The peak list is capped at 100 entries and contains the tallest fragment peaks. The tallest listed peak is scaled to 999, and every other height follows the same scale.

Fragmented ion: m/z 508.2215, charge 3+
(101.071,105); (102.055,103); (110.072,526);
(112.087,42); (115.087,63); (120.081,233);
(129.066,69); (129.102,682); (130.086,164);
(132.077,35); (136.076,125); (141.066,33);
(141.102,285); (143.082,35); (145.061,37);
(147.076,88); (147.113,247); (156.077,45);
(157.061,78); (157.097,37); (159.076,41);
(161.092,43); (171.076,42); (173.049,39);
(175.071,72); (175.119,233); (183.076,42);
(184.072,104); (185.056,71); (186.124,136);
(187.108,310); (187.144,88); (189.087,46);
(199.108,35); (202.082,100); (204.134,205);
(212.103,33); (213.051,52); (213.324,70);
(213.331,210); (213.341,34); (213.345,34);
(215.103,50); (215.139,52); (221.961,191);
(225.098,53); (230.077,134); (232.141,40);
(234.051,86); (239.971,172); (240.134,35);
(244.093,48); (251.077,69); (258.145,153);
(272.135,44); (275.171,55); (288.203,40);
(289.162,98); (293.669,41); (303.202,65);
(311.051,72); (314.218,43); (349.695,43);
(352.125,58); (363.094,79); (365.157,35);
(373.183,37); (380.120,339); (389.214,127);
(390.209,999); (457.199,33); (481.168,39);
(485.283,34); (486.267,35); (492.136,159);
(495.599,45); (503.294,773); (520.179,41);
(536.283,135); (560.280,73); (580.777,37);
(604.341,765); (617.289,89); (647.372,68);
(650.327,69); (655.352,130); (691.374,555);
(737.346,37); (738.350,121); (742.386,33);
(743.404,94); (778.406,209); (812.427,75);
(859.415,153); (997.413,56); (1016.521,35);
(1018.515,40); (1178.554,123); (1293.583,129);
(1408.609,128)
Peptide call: NDDERQDNFNQK 0.90
Formula: C60H91N21O26 | Calculated mass: 1521.6444 Da | Mass error: -1.1 ppm | Cleavages seen: 8 of 11 | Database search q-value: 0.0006 | Protein: Poly(U)-specific endoribonuclease-B-like isoform X1 (LOC107795011, A0A1S4A902) | Protein positions: 89-100 | Residues whose order the peaks leave open: E4-D7
Ion assignments:
mz,ion
147.113,y1
275.171,y2
389.214,y3
536.283,y4
650.327,y5
1178.554,y9
1293.583,y10
1408.609,y11
230.077,b2
129.102,y1-H2O
130.086,y1-NH3
258.145,y2-NH3
580.777,y9-H2O^2
213.051,b2-NH3
202.082,a2
101.071,imm(Q)
102.055,imm(E)
112.087,imm(R-NH3)
120.081,imm(F)

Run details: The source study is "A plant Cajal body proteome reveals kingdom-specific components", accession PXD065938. The sample under study is from Nicotiana benthamiana. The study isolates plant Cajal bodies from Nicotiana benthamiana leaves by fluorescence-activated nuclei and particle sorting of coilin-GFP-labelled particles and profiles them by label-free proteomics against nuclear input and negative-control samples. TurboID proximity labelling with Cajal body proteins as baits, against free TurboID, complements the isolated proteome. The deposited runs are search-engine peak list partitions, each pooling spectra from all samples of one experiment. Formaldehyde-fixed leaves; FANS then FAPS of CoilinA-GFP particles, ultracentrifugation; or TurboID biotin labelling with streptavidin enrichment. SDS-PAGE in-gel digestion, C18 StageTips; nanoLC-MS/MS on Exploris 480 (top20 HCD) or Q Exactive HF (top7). Digestion: trypsin. Charge deconvolution was applied to those fragments whose charge was readable.